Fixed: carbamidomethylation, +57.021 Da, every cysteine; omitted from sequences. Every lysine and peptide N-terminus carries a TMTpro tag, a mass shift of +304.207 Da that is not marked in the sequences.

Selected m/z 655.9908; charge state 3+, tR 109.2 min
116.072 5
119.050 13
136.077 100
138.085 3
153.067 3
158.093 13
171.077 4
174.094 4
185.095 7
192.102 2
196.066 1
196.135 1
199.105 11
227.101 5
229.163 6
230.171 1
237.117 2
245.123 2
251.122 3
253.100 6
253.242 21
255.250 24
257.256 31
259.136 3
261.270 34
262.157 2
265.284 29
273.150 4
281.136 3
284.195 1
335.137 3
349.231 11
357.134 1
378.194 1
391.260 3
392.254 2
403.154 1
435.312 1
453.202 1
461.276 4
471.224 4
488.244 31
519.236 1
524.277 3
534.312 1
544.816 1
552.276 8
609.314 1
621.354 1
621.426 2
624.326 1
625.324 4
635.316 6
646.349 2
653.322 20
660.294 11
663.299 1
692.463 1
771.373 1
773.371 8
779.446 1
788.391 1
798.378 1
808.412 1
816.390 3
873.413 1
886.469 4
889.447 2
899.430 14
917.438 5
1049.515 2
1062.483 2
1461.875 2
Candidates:
- SCTYTYLLGDPESR: 0.99
Mods: only the fixed ones
Theoretical neutral mass: 1964.9474 Da
Precursor error: +1.6 ppm
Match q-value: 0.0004
Measured neutral mass: 1964.951 Da
Residues whose order the peaks leave open: G9-D10, P11-R14
Assignments:
immonium Y 136.077
y1-NH3 158.093
int. PE 227.101
y2-NH3 245.123
int. LLG 284.195
y7-H2O++ 378.194
b1 392.254
y4-NH3 471.224
y4 488.244
a2 524.277
b2 552.276
a3 625.324
b3-H2O 635.316
b3 653.322
y6 660.294
y7 773.371
a4 788.391
b4-H2O 798.378
b4 816.390
y8 886.469
b5-H2O 899.430
b5 917.438
y9 1049.515
b6-H2O 1062.483

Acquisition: The sample originates from Cricetulus griseus. Sample conditions: run type: fraction series; strain: CHO-K1 GS; material: cells; extract: tryptic peptides, high pH reversed-phase fraction; fraction: fraction 2. Enzyme: trypsin. Instrument | timsTOF Pro.